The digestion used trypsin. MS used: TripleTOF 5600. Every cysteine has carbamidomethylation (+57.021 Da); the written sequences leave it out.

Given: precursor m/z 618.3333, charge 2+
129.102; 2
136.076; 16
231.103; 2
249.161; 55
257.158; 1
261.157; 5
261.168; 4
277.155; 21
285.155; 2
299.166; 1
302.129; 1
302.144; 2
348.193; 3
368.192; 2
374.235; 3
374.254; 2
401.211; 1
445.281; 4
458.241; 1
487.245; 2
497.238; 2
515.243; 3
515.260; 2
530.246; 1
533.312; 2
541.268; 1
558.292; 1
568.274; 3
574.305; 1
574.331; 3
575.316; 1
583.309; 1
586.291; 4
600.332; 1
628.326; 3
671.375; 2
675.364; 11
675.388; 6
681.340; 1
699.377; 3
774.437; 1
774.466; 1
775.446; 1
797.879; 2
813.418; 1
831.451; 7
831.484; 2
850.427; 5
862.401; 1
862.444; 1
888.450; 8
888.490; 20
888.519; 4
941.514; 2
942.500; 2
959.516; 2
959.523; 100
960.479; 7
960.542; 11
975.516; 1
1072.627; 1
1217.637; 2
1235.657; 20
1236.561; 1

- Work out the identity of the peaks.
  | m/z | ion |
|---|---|
| 261.157 | y2 |
| 374.235 | y3 |
| 445.281 | y4 |
| 675.364 | y6 |
| 774.437 | y7 |
| 831.451 | y8 |
| 888.490 | y9 |
| 959.516 | y10 |
| 277.155 | b2 |
| 348.193 | b3 |
| 862.444 | b9 |
| 975.516 | b10 |
| 129.102 | y1-H2O |
| 941.514 | y10-H2O |
| 942.500 | y10-NH3 |
| 249.161 | a2 |
| 1235.657 | precursor |
| 285.155 | internal AGGV |
| 136.076 | immonium Y |

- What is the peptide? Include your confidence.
  YIAGGVTEAINK
Chance of being right: 99%

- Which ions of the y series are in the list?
  y2, y3, y4, y6, y7, y8, y9 and y10.

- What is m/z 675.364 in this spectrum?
  Assignment for m/z 675.364: y6, i.e. the last 6 residues (TEAINK), charge 1+.

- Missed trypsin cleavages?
  None present.